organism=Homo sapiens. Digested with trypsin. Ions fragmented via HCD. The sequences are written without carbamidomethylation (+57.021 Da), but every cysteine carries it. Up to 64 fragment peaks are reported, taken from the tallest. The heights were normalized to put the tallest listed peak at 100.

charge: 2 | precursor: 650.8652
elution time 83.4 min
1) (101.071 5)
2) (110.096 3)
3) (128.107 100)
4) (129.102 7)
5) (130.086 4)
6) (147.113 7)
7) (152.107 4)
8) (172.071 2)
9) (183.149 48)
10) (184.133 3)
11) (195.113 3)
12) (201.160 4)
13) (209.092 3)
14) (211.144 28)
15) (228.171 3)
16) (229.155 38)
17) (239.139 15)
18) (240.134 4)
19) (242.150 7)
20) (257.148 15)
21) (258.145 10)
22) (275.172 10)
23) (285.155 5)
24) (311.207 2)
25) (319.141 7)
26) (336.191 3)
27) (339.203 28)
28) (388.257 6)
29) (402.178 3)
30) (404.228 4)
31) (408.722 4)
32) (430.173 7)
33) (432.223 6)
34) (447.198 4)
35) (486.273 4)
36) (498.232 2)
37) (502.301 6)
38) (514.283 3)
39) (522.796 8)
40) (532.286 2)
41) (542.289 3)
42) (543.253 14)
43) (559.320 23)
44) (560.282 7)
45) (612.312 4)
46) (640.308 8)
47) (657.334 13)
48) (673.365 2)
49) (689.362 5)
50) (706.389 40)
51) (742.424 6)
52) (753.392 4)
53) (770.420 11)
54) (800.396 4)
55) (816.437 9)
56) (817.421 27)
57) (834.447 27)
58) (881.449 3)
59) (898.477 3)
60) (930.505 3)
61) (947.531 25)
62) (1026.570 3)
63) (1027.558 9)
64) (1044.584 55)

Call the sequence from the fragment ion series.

The neutral mass is 1299.716 Da for the 2+ precursor at m/z 650.8652.

Reading from the C-terminal end, the y series starts at water plus a proton (19.018):
y1 147.113: +128.095 = K
y2 275.172: +128.059 = Q
y3 388.257: +113.085 = L/I
y4 502.301: +114.044 = N
y5 559.320: +57.019 = G
y6 706.389: +147.069 = F
y7 834.447: +128.058 = Q
y8 947.531: +113.084 = L/I
y9 1044.584: +97.053 = P
Taking the last y ion from MH+ leaves 256.14 = a gap that may be K + Q (this step gives no order)

In the b series, reading runs from the N-terminus and begins at a proton (1.007):
b2 257.148: +256.141 = a gap that may be K + Q (this step gives no order)
b? 1026.570: +769.422 = a gap (residues unknown)
Remaining mass between the last b ion and MH+ - H2O: 256.14 = a gap that may be K + Q (this step gives no order)

Putting the steps together: {256.141}PLQFGNLQK. This is not a full sequence. Leu and Ile weigh the same, so both are written L.

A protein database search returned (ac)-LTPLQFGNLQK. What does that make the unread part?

256.141 = (ac)-LT (calculated 256.142)
Whole peptide: calculated 1299.719 Da, measured 1299.716.

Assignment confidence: 0.99
Interpreted peaks: 128.11 a1, 1044.58 y9, 183.15 int(PL-CO), 706.39 y6, 229.16 a2, 339.20 int(PLQ), 211.14 int(PL), 834.45 y7, 817.42 y7-NH3, 947.53 y8, 559.32 y5, 257.15 b2, 239.14 b2-H2O, 657.33 int(PLQFGN), 275.17 y2, 258.15 y2-NH3, 1027.56 y9-NH3, 522.80 y9++, 242.15 int(LQ), 319.14 int(FGN), 147.11 y1, 129.10 y1-H2O, 432.22 int(FGNL), 502.30 y4, 388.26 y3, 689.36 y6-NH3, 101.07 imm Q, 285.16 int(GNL), 130.09 y1-NH3, 486.27 int(PLQF), 447.20 int(QFGN), 1026.57 b9, 542.29 y5-NH3, 336.19 b3-H2O, 930.51 y8-NH3, 514.28 y9-NH3++, 172.07 int(GN)